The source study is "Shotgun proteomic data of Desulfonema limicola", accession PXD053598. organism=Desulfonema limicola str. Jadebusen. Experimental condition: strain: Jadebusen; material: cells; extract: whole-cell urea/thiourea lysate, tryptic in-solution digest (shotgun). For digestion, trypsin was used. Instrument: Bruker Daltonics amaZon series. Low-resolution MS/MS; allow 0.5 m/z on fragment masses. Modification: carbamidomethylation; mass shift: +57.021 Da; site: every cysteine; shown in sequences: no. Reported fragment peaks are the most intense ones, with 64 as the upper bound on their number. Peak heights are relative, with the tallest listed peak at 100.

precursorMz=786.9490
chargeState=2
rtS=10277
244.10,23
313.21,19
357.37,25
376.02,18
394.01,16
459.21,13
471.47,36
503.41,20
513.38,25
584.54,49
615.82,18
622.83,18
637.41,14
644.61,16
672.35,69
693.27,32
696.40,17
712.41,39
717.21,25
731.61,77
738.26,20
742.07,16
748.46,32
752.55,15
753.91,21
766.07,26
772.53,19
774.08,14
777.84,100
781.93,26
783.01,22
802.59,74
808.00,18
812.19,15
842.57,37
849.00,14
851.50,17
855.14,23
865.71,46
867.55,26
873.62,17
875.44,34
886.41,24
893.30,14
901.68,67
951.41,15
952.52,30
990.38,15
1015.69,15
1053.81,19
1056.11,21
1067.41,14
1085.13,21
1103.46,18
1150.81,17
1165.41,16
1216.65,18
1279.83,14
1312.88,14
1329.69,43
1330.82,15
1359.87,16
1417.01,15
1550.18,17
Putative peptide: ITNDDIVAFLGGLPK [almost certain, 99%]
Modifications: none
Molecular formula: C72H117N17O22
Calculated mass: 1571.8559 Da
Intensity explained: 39%
Cleavages seen: 7 of 14
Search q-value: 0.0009
Protein match: Nitrogen fixation protein NifU (nifU, A0A975B6C5)
Organism: Desulfonema limicola
Precursor neutral mass: 1571.883 Da
Labelled peaks:
  244.10 y2
  357.37 y3
  471.47 y5
  584.54 y6
  672.35 b6
  731.61 y7
  777.84 precursor-H2O++
  802.59 y8
  842.57 b8
  901.68 y9
  1216.65 b12
  1312.88 b13-NH3
  1329.69 b13
  1330.82 b13 isotope